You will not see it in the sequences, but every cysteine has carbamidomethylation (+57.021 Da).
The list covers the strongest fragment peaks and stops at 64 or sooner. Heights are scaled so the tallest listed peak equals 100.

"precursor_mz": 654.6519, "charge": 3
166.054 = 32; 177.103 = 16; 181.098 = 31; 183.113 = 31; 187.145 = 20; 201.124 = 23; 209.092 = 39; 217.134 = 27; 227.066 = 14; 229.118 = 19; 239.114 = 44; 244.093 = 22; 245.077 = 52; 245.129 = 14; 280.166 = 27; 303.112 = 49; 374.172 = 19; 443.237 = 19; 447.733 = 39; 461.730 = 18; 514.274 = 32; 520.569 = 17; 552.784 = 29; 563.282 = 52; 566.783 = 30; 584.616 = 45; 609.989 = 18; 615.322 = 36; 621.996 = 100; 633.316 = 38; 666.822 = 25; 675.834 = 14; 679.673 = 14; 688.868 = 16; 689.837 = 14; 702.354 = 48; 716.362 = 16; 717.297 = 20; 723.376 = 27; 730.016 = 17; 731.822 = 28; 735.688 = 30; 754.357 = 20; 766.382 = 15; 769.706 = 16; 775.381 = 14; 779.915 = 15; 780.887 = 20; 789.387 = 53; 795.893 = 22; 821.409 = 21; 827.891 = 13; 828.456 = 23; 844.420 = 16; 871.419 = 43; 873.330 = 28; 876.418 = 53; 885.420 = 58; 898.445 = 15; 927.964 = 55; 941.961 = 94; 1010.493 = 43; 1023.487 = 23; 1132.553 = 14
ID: [Gln->pyro-Glu]-QVPFETRGPHINNSVHM[Oxidation]
Probability: 0.90
Also possible: none found
Modifications: cyclisation to pyroglutamate on the N-terminus and oxidation on M17
Precursor error: +6.4 ppm
Intensity explained: 28%
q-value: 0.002
Protein: Phosphatidylinositol-3,5-bisphosphate 3-phosphatase MTMR3 (Mtmr3, Q8K296)
Residues: 830-846
Order taken from the database: Q1-V2, T6-G8, P9-H10, N12-S14
Peak identities: {"y1": 166.054, "a2": 183.113, "y2-CH4SO": 239.114, "a3": 280.166, "y2": 303.112, "b10++": 566.783, "y15+++": 584.616, "precursor-CH4SO+++": 633.316, "y12++": 689.837, "y6": 717.297, "y13++": 754.357, "y7-CH4SO": 766.382, "b14++": 780.887, "y14-CH4SO++": 795.893, "b15-H2O++": 821.409, "y14++": 827.891, "y15-CH4SO++": 844.420, "y15++": 876.418, "b8": 898.445, "b10": 1132.553}

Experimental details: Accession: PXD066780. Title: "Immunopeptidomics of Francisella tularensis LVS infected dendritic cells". Data were acquired on peptides that had not been treated with a protease. The experiment used Q Exactive as its mass spectrometer.